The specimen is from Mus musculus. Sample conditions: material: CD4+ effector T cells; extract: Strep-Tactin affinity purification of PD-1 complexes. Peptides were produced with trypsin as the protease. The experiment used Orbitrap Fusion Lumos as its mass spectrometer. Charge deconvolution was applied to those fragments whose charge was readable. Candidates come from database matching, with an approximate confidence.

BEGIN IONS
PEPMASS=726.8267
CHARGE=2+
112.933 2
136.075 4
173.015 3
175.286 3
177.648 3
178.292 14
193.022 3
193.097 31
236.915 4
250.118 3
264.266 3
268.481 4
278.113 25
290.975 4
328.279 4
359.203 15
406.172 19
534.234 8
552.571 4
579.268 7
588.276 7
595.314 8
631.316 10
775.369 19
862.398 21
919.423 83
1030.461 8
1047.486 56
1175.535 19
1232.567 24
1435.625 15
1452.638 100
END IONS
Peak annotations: 359.20 is y3 +PSR; 631.32 is y6 +GQS; 775.37 is y8 +GS; 862.40 is y9 +S; 919.42 is y10 +G; 1047.49 is y11 +Q; 1175.54 is y12 +Q; 588.28 is y12^2; 1232.57 is y13 +G; 278.11 is b2 +[+57.0215]-YG; 406.17 is b3 +Q; 534.23 is b4 +Q; 1030.46 is y11-17; 579.27 is y12-18^2; 193.10 is a1; 250.12 is a2; 1452.64 is precursor; 136.08 is Imm-Y
Ranked matches:
#1 [+57.0215]-YGQQGSGSGQSPSR, 85%
Modified residues: carbamidomethylation on the N-terminus | Molecular formula: C57H89N21O24 | Calculated mass: 1451.6389 Da | Error: -0.1 ppm | Share of listed intensity explained: 86% | Bond coverage: 8 of 13 | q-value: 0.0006 | Protein match: Hornerin (HRNR, Q86YZ3) | Residues whose order the peaks leave open: G7-S8, G9-S11, P12-R14